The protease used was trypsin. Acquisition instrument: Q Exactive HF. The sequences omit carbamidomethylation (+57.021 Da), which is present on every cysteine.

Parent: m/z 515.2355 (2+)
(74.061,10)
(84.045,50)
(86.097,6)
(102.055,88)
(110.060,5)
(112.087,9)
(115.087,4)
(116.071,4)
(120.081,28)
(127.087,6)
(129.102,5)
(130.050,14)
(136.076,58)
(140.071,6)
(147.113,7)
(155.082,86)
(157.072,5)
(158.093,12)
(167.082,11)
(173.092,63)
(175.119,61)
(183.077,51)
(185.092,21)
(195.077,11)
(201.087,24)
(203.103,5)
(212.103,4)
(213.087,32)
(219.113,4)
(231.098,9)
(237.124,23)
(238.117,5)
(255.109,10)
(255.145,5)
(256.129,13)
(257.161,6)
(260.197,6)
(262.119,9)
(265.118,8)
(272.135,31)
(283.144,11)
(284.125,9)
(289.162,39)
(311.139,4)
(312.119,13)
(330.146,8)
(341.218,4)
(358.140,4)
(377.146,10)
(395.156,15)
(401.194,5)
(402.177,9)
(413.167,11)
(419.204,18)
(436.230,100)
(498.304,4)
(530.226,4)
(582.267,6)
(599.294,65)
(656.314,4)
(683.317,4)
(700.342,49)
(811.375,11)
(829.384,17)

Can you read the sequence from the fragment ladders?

The 2+ precursor ion, m/z 515.2355, has neutral mass 1028.456 Da.

Starting from water plus a proton (19.018), the y series reads from the C-terminus:
y1 175.119: +156.101 = R
y2 289.162: +114.043 = N
y3 436.230: +147.068 = F
y4 599.294: +163.064 = Y
y5 700.342: +101.048 = T
y6 829.384: +129.042 = E
Step from the final y ion to the whole peptide (MH+): 200.08 = a gap, perhaps A + E

Reading, N- to C-terminus: [200.08 Da]ETYFNR (unresolved stretches are given as masses).

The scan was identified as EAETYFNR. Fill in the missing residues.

EA accounts for the 200.08 gap (calc. 200.080).
Peptide mass: 1028.456 Da (calculated).

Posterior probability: 0.99
Assignments:
Imm-T: 74.061
Imm-E-H2O: 84.045
a1: 102.055
Imm-R-NH3: 112.087
Imm-F: 120.081
Imm-Y: 136.076
y1-NH3: 158.093
a2: 173.092
y1: 175.119
b2-H2O: 183.077
b2: 201.087
internal-ET-CO: 203.103
internal-ET-H2O: 213.087
internal-ET: 231.098
internal-TY-CO: 237.124
internal-FN: 262.119
internal-TY: 265.118
y2-NH3: 272.135
internal-YF-CO: 283.144
y2: 289.162
internal-YF: 311.139
b3-H2O: 312.119
b4-H2O: 413.167
y3-NH3: 419.204
y3: 436.230
y4-NH3: 582.267
y4: 599.294
y5-NH3: 683.317
y5: 700.342
y6-H2O: 811.375
y6: 829.384